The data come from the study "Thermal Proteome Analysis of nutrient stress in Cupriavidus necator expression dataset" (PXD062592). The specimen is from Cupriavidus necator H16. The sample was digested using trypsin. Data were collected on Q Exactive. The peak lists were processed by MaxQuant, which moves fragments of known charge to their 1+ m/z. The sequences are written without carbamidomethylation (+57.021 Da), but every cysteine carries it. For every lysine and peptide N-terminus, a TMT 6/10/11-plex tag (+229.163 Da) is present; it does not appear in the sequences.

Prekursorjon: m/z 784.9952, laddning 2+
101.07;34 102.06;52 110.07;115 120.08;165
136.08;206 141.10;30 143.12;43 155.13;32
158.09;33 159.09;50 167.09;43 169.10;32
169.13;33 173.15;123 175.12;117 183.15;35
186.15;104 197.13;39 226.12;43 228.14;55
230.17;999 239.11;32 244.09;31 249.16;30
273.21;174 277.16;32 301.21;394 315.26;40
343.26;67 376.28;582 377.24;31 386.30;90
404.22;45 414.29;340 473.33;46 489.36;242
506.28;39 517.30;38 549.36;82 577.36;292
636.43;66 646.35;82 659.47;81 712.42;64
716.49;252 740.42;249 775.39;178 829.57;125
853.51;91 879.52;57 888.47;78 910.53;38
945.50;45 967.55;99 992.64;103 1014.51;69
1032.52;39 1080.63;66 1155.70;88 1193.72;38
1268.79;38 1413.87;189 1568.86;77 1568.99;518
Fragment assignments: 136.08 (imm. Y), 228.14 (int IGG), 230.17 (intact tag), 249.16 (int LY-CO), 273.21 (a1), 277.16 (int LY), 301.21 (b1), 376.28 (y1), 386.30 (a2), 414.29 (b2), 489.36 (y2), 549.36 (a3), 577.36 (b3), 659.47 (y4), 712.42 (a4), 716.49 (y5), 740.42 (b4), 829.57 (y6), 853.51 (b5), 910.53 (b6), 967.55 (b7), 992.64 (y7), 1080.63 (b8), 1155.70 (y8), 1193.72 (b9), 1268.79 (y9), 1568.99 (p)
ID: ALYYIGGIIK - almost certain
Modified residues: only the fixed ones
Molecular formula: C71[13C]8H127N13[15N]2O17
Precursor mass error: +1.0 ppm
Explained intensity: 69%
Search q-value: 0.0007
Protein's organism: Cupriavidus necator
Cleavage: one end was not made by the enzyme